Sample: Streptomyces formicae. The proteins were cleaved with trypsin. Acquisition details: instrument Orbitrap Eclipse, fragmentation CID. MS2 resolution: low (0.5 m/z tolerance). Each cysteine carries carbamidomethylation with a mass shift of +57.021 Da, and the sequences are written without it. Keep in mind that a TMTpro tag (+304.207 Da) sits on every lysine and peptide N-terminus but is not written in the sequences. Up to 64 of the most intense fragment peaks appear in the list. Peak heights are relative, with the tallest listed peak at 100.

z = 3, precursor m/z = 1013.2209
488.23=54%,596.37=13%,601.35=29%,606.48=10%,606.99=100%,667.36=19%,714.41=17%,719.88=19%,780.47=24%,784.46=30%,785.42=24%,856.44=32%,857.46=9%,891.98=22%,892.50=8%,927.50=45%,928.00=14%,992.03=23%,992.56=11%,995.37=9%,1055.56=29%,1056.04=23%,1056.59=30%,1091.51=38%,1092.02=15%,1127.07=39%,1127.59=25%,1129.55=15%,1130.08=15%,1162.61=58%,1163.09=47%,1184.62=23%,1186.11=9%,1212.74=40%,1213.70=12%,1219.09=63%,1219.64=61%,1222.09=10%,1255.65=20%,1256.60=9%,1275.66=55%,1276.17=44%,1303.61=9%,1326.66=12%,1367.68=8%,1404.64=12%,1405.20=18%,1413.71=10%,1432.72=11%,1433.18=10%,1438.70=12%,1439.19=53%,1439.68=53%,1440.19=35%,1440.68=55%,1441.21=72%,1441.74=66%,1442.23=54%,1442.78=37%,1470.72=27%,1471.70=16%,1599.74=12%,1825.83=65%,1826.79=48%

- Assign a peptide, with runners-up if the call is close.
  GAYALKPEEGSAAEQAAALLPESR (99%)

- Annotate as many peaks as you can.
    488.23 y4
  596.37 b3
  601.35 y5
  606.99 b6²⁺
  667.36 b4
  714.41 y6
  719.88 b8²⁺
  780.47 b5
  784.46 b9²⁺
  785.42 y7
  856.44 y8
  857.46 y8 isotope
  891.98 b12²⁺
  927.50 y9
  928.00 b13²⁺
  992.03 b14²⁺
  1055.56 y10
  1056.04 b15²⁺
  1091.51 b16²⁺
  1127.07 b17²⁺
  1130.08 y19²⁺
  1162.61 b18²⁺
  1184.62 y11
  1186.11 y20²⁺
  1212.74 b6
  1213.70 b6 isotope
  1219.09 b19²⁺
  1222.09 y21²⁺
  1255.65 y12
  1256.60 y12 isotope
  1275.66 b20²⁺
  1303.61 y22²⁺
  1326.66 y13
  1413.71 y14
  1432.72 b23²⁺
  1438.70 b8
  1470.72 y15
  1471.70 y15 isotope
  1599.74 y16
  1825.83 y18
  1826.79 y18 isotope

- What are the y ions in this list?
  y4, y5, y6, y7, y8, y9, y10, y11, y12, y13, y14, y15, y16, y18, y19, y20, y21 and y22.

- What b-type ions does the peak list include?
  b3, b4, b5, b6, b8, b9, b12, b13, b14, b15, b16, b17, b18, b19, b20 and b23.

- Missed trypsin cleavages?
  Missed cleavages: none.